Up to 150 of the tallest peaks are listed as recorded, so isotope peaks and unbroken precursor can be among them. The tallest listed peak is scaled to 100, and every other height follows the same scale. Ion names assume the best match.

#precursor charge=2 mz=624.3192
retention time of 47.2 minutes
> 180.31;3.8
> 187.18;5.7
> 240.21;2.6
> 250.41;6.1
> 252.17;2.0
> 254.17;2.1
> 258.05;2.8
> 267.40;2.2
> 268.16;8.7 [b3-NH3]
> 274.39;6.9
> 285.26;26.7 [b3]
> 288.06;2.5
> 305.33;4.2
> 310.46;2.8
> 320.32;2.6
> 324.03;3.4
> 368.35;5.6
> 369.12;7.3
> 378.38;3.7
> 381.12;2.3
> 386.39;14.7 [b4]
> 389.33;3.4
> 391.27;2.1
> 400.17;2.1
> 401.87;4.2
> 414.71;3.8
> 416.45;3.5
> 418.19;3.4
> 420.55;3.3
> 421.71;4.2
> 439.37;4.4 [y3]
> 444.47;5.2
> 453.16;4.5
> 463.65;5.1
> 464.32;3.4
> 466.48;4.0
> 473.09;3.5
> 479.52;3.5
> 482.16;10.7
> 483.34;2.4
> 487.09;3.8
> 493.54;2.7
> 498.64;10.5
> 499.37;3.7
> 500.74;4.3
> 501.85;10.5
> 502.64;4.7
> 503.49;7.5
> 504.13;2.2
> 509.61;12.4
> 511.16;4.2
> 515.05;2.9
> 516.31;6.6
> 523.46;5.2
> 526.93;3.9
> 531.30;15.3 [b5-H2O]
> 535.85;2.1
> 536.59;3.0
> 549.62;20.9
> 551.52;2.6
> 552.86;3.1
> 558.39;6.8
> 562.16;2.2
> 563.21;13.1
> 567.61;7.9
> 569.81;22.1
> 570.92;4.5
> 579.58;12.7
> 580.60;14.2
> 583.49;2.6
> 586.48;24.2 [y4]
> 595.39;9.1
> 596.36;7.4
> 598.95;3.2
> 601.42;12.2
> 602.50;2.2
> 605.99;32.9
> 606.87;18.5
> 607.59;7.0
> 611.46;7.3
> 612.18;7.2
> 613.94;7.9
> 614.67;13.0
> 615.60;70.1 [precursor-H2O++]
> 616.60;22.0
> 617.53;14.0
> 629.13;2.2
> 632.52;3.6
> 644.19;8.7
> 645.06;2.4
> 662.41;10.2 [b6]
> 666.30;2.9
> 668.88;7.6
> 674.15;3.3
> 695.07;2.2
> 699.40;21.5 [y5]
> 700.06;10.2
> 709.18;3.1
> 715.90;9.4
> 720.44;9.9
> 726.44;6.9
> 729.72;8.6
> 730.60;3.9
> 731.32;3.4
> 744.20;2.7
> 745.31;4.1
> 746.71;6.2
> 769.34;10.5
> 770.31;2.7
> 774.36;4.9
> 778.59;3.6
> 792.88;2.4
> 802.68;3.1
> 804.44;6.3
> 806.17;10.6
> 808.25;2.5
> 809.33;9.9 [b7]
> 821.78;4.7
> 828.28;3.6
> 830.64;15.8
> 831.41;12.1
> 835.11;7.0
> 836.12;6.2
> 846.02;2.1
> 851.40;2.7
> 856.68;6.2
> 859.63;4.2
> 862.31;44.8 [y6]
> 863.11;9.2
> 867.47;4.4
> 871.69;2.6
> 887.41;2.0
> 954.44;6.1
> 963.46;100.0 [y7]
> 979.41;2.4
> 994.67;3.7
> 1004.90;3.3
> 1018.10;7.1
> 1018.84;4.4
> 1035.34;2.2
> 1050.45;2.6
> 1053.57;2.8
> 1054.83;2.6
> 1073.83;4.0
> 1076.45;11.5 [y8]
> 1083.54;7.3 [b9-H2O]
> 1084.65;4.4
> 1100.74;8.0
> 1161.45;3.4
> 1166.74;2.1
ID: NGLTYLFYEK
Assignment confidence: 99%
Modified residues: none | Share of listed intensity explained: 32% | Bonds covered: 6 of 9 | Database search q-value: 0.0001 | Residues the ladder does not order: N1-G2, Y8-K10

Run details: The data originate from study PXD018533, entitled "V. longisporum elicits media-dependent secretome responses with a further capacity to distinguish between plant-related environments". The biological source of the sample is Verticillium longisporum. Conditions of this sample: strain: Vl43; material: culture supernatant (exoproteome); medium: simulated xylem medium; time: 4 days in test medium after 4 days pre-culture. Peptides were generated by digestion with trypsin. Note that the data were acquired on LTQ Orbitrap Velos with CID fragmentation. Fragment tolerance: 0.5 m/z.